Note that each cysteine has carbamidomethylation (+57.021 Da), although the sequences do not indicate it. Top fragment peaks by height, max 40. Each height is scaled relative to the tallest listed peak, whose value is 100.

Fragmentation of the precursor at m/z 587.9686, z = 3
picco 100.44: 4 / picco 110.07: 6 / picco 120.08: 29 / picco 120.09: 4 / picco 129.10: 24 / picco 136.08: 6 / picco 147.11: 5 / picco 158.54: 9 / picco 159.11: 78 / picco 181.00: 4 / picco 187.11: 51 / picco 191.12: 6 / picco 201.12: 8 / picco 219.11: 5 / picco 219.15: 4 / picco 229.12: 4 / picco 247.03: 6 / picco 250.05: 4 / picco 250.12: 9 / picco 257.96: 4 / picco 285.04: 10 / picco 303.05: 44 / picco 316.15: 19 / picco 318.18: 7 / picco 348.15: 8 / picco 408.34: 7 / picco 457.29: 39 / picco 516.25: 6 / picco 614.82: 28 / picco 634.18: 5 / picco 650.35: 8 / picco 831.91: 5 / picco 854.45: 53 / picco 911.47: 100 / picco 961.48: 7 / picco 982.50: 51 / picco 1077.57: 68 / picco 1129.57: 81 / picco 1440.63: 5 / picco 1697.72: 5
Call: SVEFAVFAGPANDPKGR
Confidence in the match: very high, 99%
PTMs: none
Calculated mass: 1760.8846 Da
Mass error: -0.3 ppm
Explained intensity: 69%
Bond coverage: 8 of 16
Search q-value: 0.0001
Taxon: Escherichia coli
Order not shown by the fragments: S1-V2, F4-A5, P10-D13, P14-R17
Peak labels: 911.47 is y9; 1129.57 is y11; 159.11 is a2; 854.45 is y8; 982.50 is y10; 187.11 is b2; 457.29 is y4; 120.08 is imm. F; 614.82 is y12(2+); 316.15 is b3; 201.12 is internal-VE-28; 348.15 is internal-EFA; 318.18 is internal-FAV; 516.25 is b5-18; 191.12 is internal-FA-28; 219.11 is internal-FA; 229.12 is internal-VE

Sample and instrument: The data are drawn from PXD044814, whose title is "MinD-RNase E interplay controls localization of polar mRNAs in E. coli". The sample is from Escherichia coli. Sample details: strain: chi1488 (minicell-producing); material: minicells (cell poles); extract: anti-GFP pull-down of MS2-GFP-bound RNA, on-bead tryptic digest. Proteolysis: trypsin. Acquisition instrument: Q Exactive Plus. Charge deconvolution was applied to those fragments whose charge was readable.